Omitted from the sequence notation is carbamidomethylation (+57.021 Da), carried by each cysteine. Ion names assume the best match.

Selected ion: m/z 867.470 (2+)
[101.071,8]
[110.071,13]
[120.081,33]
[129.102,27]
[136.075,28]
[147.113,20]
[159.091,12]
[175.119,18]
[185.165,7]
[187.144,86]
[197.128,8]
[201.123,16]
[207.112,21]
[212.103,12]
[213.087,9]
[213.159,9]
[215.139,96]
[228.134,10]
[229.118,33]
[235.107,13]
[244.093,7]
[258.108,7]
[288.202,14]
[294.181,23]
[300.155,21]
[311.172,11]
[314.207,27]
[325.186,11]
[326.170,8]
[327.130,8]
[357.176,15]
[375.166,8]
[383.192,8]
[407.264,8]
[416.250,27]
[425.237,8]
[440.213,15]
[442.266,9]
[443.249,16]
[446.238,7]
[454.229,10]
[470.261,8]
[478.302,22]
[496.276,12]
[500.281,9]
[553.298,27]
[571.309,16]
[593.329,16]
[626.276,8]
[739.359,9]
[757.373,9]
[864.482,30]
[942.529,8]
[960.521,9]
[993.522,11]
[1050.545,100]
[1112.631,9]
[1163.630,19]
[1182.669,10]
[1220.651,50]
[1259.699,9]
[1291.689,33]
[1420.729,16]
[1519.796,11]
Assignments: 1050.545 (y10) | 215.139 (b2) | 187.144 (a2) | 1220.651 (y12) | 120.081 (F immonium) | 1291.689 (y13) | 229.118 (internal VE) | 864.482 (y8) | 314.207 (b3) | 553.298 (b6-H2O) | 129.102 (y1-H2O) | 294.181 (y2) | 478.302 (y4) | 300.155 (internal VEA) | 147.113 (y1) | 1163.630 (y11) | 1420.729 (y14) | 443.249 (b4) | 593.329 (y5) | 571.309 (b6) | 201.123 (internal VE-CO) | 357.176 (internal VEAG) | 496.276 (b5-H2O) | 1519.796 (y15) | 993.522 (y9) | 228.134 (internal GIG) | 213.159 (internal IV) | 425.237 (b4-H2O) | 407.264 (y3) | 197.128 (b2-H2O) | 258.108 (internal EAG) | 185.165 (internal IV-CO) | 244.093 (internal GEG)
Top candidate: TIVEAGIGEGTIDAIFK [0.99]
Explained intensity: 70%
Measured neutral mass: 1732.925 Da
Order taken from the database: T1-I2, G10-I12

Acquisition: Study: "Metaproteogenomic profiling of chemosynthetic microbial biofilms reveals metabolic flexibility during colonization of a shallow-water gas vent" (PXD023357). Recorded for this sample: organism: microbial mat metagenome (Epsilon- and Gammaproteobacteria); material: filamentous microbial biofilm; setting: shallow-water marine gas vent, about 3 m depth; extract: total protein, Laemmli buffer and urea, in-gel trypsin digest; method: label-free nanoLC-MS/MS, C18, Q Exactive HF, data-dependent acquisition. Proteins were proteolysed with trypsin.